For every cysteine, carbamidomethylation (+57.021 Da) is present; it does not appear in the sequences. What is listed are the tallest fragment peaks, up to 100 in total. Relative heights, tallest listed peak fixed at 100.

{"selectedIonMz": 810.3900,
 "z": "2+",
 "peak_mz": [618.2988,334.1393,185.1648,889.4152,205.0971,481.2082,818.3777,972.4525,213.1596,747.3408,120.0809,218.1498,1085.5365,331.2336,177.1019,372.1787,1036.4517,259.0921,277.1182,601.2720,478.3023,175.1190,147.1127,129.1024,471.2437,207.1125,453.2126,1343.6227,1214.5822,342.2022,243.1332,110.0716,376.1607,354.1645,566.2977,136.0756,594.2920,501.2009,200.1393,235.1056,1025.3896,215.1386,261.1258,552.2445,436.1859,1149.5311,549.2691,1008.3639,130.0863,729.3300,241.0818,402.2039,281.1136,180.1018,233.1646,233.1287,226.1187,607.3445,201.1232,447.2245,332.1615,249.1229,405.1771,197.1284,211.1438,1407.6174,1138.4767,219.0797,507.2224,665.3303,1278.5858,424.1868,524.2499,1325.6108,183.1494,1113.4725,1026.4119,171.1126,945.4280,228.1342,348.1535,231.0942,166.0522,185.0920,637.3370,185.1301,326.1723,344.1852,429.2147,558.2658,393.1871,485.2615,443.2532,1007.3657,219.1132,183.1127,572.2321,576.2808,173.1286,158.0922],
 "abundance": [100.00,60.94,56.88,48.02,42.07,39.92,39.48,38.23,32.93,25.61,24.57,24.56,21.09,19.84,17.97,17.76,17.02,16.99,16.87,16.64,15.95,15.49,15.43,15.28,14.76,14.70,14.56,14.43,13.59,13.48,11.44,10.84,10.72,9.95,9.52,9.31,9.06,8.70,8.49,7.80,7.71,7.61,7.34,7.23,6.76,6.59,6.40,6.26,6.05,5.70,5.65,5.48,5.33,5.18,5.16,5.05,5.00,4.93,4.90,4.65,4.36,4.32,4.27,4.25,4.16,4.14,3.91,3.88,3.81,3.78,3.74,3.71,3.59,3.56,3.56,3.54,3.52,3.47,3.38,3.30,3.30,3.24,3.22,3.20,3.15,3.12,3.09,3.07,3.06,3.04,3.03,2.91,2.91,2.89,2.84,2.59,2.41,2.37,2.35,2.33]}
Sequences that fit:
1. VIEELM[Oxidation]AAEPQW[Dioxidation]R - good
Molecular formula: C70H110N18O24S | Calculated mass: 1618.7661 Da | Intensity explained: 46% | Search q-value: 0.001 | Order not shown by the fragments: V1-I2, P10-Q11
Ions assigned: 158.0922 (y1-17) | 175.1190 (y1) | 185.1648 (a2) | 213.1596 (b2) | 332.1615 (int LM[Oxidation]A) | 342.2022 (b3) | 354.1645 (int IEE-18) | 372.1787 (int IEE) | 376.1607 (y2-17) | 393.1871 (y2) | 471.2437 (b4) | 485.2615 (int IEEL) | 601.2720 (y4-17) | 618.2988 (y4) | 729.3300 (y5-18) | 747.3408 (y5) | 818.3777 (y6) | 889.4152 (y7) | 972.4525 (y8-64) | 1036.4517 (y8) | 1085.5365 (y9-64) | 1149.5311 (y9) | 1214.5822 (y10-64) | 1278.5858 (y10) | 1343.6227 (y11-64) | 1407.6174 (y11)

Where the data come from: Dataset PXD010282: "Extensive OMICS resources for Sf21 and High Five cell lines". Species listed for the study: Spodoptera frugiperda and Trichoplusia ni. Conditions of this sample: strain: Sf21; material: cells; extract: tryptic peptides, high pH reversed-phase prefractionated; method: MaxQuant Andromeda peak list, HCD FTMS. Proteins were proteolysed with trypsin. Fragments with a clear isotope pattern were recalculated as singly charged ions.